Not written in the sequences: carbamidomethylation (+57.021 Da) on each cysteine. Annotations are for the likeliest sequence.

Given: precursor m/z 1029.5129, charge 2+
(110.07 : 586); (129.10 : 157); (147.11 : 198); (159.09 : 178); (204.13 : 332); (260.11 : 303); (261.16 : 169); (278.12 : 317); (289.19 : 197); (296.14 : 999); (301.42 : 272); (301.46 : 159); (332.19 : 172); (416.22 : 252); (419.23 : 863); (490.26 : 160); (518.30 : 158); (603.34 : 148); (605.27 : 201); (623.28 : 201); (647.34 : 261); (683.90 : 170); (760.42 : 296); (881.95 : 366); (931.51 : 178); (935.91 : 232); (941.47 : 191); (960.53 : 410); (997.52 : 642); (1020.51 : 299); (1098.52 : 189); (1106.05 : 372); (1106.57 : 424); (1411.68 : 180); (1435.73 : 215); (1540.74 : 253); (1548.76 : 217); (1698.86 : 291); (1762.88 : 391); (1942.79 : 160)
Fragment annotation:
ion	m/z
b3	296.14
y4	419.23
immonium H	110.07
y9	960.53
y16	1762.88
y16++	881.95
y2	204.13
b3-H2O	278.12
prec-H2O++	1020.51
y7	760.42
y6	647.34
b14	1540.74
b6-H2O	605.27
b6	623.28
y1	147.11
y17-H2O++	941.47
b13	1411.68
y3	332.19
y5	518.30
y1-H2O	129.10
Best hit: ASHPTESM(ox)LQSLLEVSQGK (99%)
Theoretical neutral mass: 2057.0099 Da
Share of listed intensity explained: 58%
Protein: Microsomal triglyceride transfer protein large subunit (mttp, A0A0R4IVV0)
Position in protein: 398-416
Precursor neutral mass: 2057.011 Da
Cleavage: one end was not made by the enzyme
Stretches of unproven order: A1-H3, P4-E6, S7-Q10, S11-L12

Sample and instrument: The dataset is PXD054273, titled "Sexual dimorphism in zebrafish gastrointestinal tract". The analysed material came from Danio rerio. Experimental condition: material: gastrointestinal tract. For digestion, trypsin was used. Measured on Q Exactive HF (HCD).